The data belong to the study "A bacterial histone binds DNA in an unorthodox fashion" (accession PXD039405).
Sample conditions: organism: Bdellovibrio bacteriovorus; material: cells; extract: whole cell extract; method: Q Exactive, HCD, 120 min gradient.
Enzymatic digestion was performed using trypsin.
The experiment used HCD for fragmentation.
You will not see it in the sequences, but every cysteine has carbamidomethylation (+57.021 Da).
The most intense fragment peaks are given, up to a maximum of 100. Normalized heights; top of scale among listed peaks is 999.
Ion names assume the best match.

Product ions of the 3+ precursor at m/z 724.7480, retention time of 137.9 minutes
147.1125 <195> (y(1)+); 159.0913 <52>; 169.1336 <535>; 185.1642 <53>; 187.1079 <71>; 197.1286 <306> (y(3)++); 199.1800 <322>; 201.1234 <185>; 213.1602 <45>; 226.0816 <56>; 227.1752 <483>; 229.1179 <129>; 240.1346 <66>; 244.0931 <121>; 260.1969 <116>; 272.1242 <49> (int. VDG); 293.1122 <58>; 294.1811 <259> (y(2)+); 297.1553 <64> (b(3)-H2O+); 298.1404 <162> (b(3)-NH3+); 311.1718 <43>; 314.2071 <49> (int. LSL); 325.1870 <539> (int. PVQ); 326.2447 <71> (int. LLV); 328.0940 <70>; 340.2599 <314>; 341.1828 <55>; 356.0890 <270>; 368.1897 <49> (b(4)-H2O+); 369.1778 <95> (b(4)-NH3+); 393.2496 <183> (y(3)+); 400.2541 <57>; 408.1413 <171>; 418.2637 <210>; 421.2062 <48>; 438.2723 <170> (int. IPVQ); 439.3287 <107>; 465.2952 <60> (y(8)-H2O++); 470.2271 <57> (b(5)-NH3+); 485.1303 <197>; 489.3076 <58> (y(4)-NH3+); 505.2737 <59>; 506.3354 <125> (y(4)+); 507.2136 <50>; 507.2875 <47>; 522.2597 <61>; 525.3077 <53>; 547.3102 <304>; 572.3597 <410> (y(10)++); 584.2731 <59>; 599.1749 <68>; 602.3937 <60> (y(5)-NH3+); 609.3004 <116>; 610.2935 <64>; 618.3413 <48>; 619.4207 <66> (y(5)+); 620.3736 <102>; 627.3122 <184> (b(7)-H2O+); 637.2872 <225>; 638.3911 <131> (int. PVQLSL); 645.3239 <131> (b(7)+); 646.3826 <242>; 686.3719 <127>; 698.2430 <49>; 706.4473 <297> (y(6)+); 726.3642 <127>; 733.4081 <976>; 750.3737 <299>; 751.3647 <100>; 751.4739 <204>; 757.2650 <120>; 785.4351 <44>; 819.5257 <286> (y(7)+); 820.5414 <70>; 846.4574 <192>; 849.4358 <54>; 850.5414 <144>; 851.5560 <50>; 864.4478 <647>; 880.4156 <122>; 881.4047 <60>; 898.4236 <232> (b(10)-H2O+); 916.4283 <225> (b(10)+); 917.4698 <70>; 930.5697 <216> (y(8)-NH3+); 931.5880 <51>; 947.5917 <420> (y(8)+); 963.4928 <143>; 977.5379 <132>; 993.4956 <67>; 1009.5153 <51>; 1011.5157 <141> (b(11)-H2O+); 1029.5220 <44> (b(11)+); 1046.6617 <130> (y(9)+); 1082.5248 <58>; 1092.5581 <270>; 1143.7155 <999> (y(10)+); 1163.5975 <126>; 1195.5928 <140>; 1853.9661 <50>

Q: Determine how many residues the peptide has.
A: Residue count: 21.

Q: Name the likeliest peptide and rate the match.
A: QSVATGTVDGIPVQLSLLVFK
Chance of being right: 0.99
Probably co-isolated: ILLVYEDYADLMSVEGTLK (3+), giving b(2)+ 227.18, y(2)+ 260.20, b(3)+ 340.26, y(4)+ 418.26, b(4)+ 439.33, y(5)+ 547.31, y(7)+ 733.41, b(7)+ 846.46, y(8)+ 864.45, y(9)+ 977.54, y(10)+ 1092.56, y(11)+ 1163.60, b(10)+ 1195.59